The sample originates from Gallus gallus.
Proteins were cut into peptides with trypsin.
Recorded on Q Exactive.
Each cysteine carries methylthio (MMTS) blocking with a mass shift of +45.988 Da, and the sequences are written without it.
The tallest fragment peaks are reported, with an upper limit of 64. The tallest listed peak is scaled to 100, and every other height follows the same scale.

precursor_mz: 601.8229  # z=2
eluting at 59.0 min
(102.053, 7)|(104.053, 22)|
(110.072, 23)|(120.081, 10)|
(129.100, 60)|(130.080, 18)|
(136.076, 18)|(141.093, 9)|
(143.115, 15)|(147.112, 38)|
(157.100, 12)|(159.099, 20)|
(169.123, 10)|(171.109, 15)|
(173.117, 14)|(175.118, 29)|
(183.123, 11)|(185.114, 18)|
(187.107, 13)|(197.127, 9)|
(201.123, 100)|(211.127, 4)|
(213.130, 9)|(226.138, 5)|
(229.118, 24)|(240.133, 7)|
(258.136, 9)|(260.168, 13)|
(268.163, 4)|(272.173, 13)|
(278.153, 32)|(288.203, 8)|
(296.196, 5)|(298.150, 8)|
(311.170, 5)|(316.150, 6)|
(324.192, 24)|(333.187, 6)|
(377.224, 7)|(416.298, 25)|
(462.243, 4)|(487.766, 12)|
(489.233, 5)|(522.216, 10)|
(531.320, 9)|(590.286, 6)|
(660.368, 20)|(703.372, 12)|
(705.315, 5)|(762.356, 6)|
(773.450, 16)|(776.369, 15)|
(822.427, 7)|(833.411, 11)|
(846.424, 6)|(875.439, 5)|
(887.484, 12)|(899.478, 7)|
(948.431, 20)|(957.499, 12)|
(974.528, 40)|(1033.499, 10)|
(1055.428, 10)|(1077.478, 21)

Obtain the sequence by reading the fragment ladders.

For precursor m/z 601.8229 and charge 2+: neutral mass 1201.631 Da.

y series from the C-terminal end, starting value H2O + H+ (19.018):
y1 147.112: +128.094 = K
y3 416.298: +269.186 = tentatively L/I + R, order unknown
y4 531.320: +115.022 = D
y5 660.368: +129.048 = E
y6 773.450: +113.082 = L/I
y7 887.484: +114.034 = N
y8 974.528: +87.044 = S
From the last y ion to the intact peptide (MH+): 228.11 = tentatively D + L/I, or E + V, or M + P, order unknown

The b series is read from the N-terminus and starts from a proton (1.007):
b2 229.118: +228.111 = tentatively D + L/I, or E + V, or M + P, order unknown
b3 316.150: +87.032 = S

Partial sequence: [228.111]SNLED[269.186]K. Mass does not tell L from I, so L stands for either.

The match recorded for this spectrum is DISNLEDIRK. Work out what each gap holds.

228.111: DI, 228.111 by calculation
269.186: IR, 269.185 by calculation
Peptide mass: 1201.630 Da (calculated).

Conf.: 99%
Peak annotations: 147.112 [y1], 201.123 [a2], 229.118 [b2], 316.150 [b3], 416.298 [y3], 487.766 [y8++], 531.320 [y4], 660.368 [y5], 773.450 [y6], 887.484 [y7], 957.499 [y8-NH3], 974.528 [y8]